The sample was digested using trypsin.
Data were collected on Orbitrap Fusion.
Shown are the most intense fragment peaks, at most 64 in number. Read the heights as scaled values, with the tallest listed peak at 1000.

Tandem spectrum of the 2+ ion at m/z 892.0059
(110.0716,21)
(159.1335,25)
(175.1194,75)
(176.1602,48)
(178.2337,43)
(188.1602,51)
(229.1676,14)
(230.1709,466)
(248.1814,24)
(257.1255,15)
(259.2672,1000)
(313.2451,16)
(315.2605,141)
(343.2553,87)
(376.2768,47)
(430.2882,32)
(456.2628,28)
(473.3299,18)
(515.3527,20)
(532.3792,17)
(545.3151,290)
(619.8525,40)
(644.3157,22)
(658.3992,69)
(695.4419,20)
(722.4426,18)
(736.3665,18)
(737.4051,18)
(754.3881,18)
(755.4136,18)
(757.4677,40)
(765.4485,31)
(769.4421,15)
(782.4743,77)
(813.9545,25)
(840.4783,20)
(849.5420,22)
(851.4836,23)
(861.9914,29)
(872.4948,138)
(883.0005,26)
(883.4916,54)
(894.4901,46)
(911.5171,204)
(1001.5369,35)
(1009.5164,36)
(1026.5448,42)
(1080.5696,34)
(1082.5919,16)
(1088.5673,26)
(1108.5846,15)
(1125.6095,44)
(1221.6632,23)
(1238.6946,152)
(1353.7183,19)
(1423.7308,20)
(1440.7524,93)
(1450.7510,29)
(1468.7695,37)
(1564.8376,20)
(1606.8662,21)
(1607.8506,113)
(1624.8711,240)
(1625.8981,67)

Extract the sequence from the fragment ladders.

Precursor m/z 892.0059, charge 2+, neutral mass 1781.997 Da.

y ions in order from the C-terminus, measured from water plus a proton (19.018):
y1 175.1194: +156.1016 = R
y2 532.3792: +357.2598 = K(+229.16)
y3 695.4419: +163.0627 = Y
y4 782.4743: +87.0324 = S
y5 911.5171: +129.0428 = E
y6 1026.5448: +115.0277 = D
y7 1125.6095: +99.0647 = V
y8 1238.6946: +113.0851 = L/I
y9 1353.7183: +115.0237 = D
y10 1440.7524: +87.0341 = S
Remaining mass between the last y ion and MH+: 342.25 = L/I with the terminal +229.16

From the N-terminus, the b series, with one proton (1.007) as its origin:
b1 343.2553: +342.2480 = L/I with the terminal +229.16
b2 430.2882: +87.0329 = S
b3 545.3151: +115.0269 = D
b4 658.3992: +113.0841 = L/I
b5 757.4677: +99.0685 = V
b6 872.4948: +115.0271 = D
b7 1001.5369: +129.0421 = E
b8 1088.5673: +87.0304 = S
Last b ion to whole peptide (MH+, less water): 676.43 = a gap that this step does not resolve

The spectrum matches [TMT6plex]-ISDLVDESYK[TMT6plex]R, whose calculated mass is 1781.993 Da. These steps cannot tell L from I.

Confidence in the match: very high
Identified fragments: y1 at 175.1194, y2 at 532.3792, y3 at 695.4419, y4 at 782.4743, y5 at 911.5171, y5^2 at 456.2628, y6 at 1026.5448, y7 at 1125.6095, y8 at 1238.6946, y8^2 at 619.8525, y9 at 1353.7183, y10 at 1440.7524, b1 at 343.2553, b2 at 430.2882, b3 at 545.3151, b4 at 658.3992, b5 at 757.4677, b6 at 872.4948, b7 at 1001.5369, b8 at 1088.5673, y2-NH3 at 515.3527, y4-NH3 at 765.4485, y5-NH3 at 894.4901, y6-NH3 at 1009.5164, y7-NH3 at 1108.5846, y8-NH3 at 1221.6632, y10-NH3 at 1423.7308, a1 at 315.2605, prec-H2O^2 at 883.0005, prec-NH3^2 at 883.4916, internal ESYK[TMT6plex] at 737.4051, cleaved tag at 230.1709